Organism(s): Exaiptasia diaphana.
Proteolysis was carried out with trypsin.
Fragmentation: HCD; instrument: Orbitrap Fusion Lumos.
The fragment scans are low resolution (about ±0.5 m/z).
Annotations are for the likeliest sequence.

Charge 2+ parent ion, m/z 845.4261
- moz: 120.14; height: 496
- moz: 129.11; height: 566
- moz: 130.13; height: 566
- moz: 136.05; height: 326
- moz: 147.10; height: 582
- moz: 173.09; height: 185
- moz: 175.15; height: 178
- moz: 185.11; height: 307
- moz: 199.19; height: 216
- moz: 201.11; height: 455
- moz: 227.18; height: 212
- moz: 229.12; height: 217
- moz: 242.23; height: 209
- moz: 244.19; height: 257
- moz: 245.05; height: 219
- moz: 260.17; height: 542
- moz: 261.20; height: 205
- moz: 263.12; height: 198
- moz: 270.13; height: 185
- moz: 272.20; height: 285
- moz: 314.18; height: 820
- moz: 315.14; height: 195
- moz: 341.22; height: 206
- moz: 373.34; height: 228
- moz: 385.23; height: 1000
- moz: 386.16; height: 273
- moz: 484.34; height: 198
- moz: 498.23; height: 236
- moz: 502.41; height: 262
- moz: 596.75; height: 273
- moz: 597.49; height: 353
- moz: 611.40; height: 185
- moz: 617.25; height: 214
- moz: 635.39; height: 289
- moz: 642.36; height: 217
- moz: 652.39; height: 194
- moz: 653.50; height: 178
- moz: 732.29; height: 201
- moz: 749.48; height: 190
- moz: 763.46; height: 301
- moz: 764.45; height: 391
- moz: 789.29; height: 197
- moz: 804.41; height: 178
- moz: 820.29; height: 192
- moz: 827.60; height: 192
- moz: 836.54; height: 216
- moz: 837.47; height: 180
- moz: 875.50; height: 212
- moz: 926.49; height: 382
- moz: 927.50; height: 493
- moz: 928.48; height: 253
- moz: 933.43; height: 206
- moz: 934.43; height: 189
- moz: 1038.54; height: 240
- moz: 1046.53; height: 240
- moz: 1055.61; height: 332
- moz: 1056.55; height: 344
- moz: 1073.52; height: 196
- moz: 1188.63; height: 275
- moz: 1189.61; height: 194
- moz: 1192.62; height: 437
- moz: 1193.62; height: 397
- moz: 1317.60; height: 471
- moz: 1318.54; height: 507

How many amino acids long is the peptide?
14 amino acid residues.

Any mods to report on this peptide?
Affirmative: acetylation on the N-terminus.

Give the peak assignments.
120.14: immonium F; 129.11: y1-18; 130.13: y1-17; 136.05: immonium Y; 147.10: y1; 185.11: b2; 242.23: y2-18; 260.17: y2; 314.18: b3; 373.34: y3; 385.23: b4; 386.16: b4 isotope; 484.34: y4-18; 498.23: b5; 502.41: y4; 596.75: y9(2+); 617.25: b6-18 or y5; 635.39: b6; 763.46: b7; 764.45: y6; 836.54: parent-18(2+); 926.49: b8; 927.50: y7; 928.48: y7 isotope; 1038.54: y8-17; 1055.61: y8; 1056.55: b9-17; 1073.52: b9; 1188.63: b10; 1189.61: b10 isotope; 1192.62: y9; 1193.62: y9 isotope; 1317.60: b11

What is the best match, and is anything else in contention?
* [+42.0106]-AAEAIHQYFDEILK | 99%

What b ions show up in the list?
b2, b3, b4, b5, b6, b7, b8, b9, b10 and b11.